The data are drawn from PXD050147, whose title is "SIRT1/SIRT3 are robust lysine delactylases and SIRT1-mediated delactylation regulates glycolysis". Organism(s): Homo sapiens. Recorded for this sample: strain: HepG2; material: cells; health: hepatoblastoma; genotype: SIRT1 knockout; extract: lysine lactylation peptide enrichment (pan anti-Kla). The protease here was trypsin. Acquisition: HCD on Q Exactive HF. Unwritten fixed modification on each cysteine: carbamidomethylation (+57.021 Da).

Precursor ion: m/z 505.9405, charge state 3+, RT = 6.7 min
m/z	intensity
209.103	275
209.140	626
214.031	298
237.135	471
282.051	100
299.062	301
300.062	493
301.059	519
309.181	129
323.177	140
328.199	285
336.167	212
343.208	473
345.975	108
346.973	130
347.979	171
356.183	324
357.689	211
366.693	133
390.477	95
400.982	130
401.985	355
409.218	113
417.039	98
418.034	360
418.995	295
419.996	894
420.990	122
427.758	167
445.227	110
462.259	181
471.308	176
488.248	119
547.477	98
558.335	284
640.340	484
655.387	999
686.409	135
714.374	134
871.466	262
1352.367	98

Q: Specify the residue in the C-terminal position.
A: It is arginine (R).

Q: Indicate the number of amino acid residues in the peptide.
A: Residues: 13.

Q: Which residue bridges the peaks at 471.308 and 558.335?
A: Taking the difference yields 87.027, in agreement with serine (S), residue mass 87.032.

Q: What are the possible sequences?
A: HVHAK(+72.02)SEPSKPAR
Est. probability: 90%
Also possible: n/a

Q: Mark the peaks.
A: 343.208 y3+ | 471.308 y4+ | 558.335 y5+ | 655.387 y6+ | 328.199 y6++ | 871.466 y8+ | 640.340 y11++ | 237.135 b2+ | 445.227 b4+ | 323.177 b5++ | 366.693 b6++ | 356.183 b3-H2O+ | 714.374 b6-H2O+ | 357.689 b6-H2O++ | 209.140 a2+ | 209.103 internal HA | 409.218 internal HAK(+72.02)

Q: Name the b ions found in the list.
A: b2, b4, b5 and b6.